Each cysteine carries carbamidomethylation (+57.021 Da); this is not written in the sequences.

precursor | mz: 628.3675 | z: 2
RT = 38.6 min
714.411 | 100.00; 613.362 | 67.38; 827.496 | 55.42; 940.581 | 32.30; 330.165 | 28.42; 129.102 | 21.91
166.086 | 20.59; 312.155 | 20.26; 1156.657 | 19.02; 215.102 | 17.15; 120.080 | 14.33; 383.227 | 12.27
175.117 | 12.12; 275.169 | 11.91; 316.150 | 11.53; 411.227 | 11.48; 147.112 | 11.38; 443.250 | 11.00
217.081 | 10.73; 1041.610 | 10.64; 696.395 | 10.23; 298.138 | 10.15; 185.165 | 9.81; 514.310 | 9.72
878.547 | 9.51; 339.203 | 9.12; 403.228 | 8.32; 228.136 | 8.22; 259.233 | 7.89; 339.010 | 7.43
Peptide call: VN(+0.98)TLITPLQQK
ID confidence: 99%
PTMs: deamidation on N2
Measured neutral mass: 1254.720 Da
Residues the ladder does not order: P7-L8
Assigned peaks:
y1-H2O+: 129.102
y1+: 147.112
b2+: 215.102
int(N(+0.98)T): 217.081
y2+: 275.169
b3-H2O+: 298.138
int(N(+0.98)TL-H2O): 312.155
b3+: 316.150
int(N(+0.98)TL): 330.165
int(PLQ): 339.203
y3+: 403.228
b4-H2O+: 411.227
int(N(+0.98)TLI): 443.250
y5+: 613.362
y6-H2O+: 696.395
y6+: 714.411
y7+: 827.496
y8+: 940.581
y10+: 1156.657

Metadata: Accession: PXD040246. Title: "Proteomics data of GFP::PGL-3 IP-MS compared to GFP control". The sample was taken from Caenorhabditis elegans. Recorded for this sample: material: embryos; treatment: heat stress (26 °C); extract: GFP-Trap immunoprecipitation. The digest was prepared with trypsin. Fragmentation by HCD; spectra measured on Orbitrap Exploris 480.